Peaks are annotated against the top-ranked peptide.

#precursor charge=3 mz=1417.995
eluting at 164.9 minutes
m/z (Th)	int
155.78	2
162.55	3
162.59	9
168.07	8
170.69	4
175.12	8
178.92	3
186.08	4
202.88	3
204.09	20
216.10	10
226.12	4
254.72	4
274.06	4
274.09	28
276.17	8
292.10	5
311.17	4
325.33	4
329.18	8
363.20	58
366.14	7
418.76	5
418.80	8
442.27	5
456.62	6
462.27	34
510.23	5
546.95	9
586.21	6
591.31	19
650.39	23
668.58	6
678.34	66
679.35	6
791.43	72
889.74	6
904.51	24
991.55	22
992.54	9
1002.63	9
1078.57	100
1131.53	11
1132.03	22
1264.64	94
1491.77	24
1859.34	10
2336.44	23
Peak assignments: 175.12 y1 +R, 276.17 y2 +T, 363.20 y3 +S, 462.27 y4 +V, 591.31 y5 +E, 678.34 y6 +S, 791.43 y7 +L, 904.51 y8 +I, 991.55 y9 +S, 1078.57 y10 +S, 1264.64 y11 +W, 1491.77 y13 +NL, 1131.53 y20++, 216.10 b2 +NT, 329.18 b3 +L, 442.27 b4 +L, 311.17 b3-H2O, 1132.03 y20++ M+1
Suggested sequence: NTLLSVSTNVNNSTSESQNPEEDDGQNLWSSILSEVSTR
How sure: 0.90
Modifications: none; Backbone bonds with an ion: 16 of 38; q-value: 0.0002; Order not shown by the fragments: N1-T2, S5-N19, P20-Q26, N27-L28

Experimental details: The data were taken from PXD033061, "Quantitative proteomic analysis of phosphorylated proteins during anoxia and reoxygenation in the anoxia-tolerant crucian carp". Sample origin: Carassius carassius. The study asks how protein phosphorylation in the brain and liver of the anoxia-tolerant crucian carp changes during anoxia and reoxygenation. Fish were kept 5 days in normoxia, 5 days in anoxia, or 5 days in anoxia followed by 1 day of reoxygenation, and phosphopeptides were quantified label-free. This deposit holds only brain runs. Recorded for this sample: material: brain; extract: phosphopeptides (TiO2 enrichment). The protease used was trypsin. The measurements were made on Q Exactive.